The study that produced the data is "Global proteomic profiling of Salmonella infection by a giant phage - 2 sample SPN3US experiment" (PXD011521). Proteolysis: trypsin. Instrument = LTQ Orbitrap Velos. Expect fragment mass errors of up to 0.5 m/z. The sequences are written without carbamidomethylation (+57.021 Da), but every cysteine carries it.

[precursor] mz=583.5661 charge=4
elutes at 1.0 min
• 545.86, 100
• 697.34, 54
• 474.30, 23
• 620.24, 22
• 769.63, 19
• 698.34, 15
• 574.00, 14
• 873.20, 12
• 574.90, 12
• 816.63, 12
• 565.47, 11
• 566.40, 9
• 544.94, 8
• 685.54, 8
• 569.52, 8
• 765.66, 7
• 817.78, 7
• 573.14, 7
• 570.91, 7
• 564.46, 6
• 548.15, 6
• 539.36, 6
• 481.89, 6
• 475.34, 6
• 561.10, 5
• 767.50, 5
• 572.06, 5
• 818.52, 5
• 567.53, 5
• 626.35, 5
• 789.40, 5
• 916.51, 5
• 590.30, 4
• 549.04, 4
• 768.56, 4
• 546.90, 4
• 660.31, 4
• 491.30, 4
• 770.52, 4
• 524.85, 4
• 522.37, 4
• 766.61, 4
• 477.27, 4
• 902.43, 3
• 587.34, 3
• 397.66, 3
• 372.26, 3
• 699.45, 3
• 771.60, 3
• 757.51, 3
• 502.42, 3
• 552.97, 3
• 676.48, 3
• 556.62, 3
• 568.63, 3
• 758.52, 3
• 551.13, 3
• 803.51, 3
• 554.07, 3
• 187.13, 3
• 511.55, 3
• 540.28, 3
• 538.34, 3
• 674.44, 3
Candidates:
- KAEEPAAPPAPSKEEVLLGEIR 90%
Explained intensity: 57%
Measured neutral mass: 2330.235 Da
Interpreted peaks:
• 545.86, 100 y15 3+
• 697.34, 54 b7
• 474.30, 23 y4
• 620.24, 22 b18 3+
• 769.63, 19 y14 2+
• 698.34, 15 b7 isotope
• 574.00, 14 b12 2+
• 873.20, 12 b17 2+
• 574.90, 12 n/a
• 816.63, 12 b16 2+
• 565.47, 11 n/a
• 566.40, 9 n/a
• 544.94, 8 b16 3+
• 685.54, 8 y12 2+
• 569.52, 8 n/a
• 765.66, 7 n/a
• 817.78, 7 n/a
• 573.14, 7 n/a
• 570.91, 7 n/a
• 564.46, 6 n/a
• 548.15, 6 n/a
• 539.36, 6 n/a
• 481.89, 6 n/a
• 475.34, 6 y4 isotope
• 561.10, 5 n/a
• 767.50, 5 n/a
• 572.06, 5 n/a
• 818.52, 5 n/a
• 567.53, 5 n/a
• 626.35, 5 b6
• 789.40, 5 n/a
• 916.51, 5 n/a
• 590.30, 4 n/a
• 549.04, 4 n/a
• 768.56, 4 n/a
• 546.90, 4 n/a
• 660.31, 4 n/a
• 491.30, 4 n/a
• 770.52, 4 n/a
• 524.85, 4 n/a
• 522.37, 4 n/a
• 766.61, 4 n/a
• 477.27, 4 n/a
• 902.43, 3 n/a
• 587.34, 3 y5
• 397.66, 3 n/a
• 372.26, 3 n/a
• 699.45, 3 n/a
• 771.60, 3 n/a
• 757.51, 3 n/a
• 502.42, 3 n/a
• 552.97, 3 n/a
• 676.48, 3 n/a
• 556.62, 3 n/a
• 568.63, 3 n/a
• 758.52, 3 n/a
• 551.13, 3 n/a
• 803.51, 3 n/a
• 554.07, 3 n/a
• 187.13, 3 n/a
• 511.55, 3 n/a
• 540.28, 3 n/a
• 538.34, 3 n/a
• 674.44, 3 n/a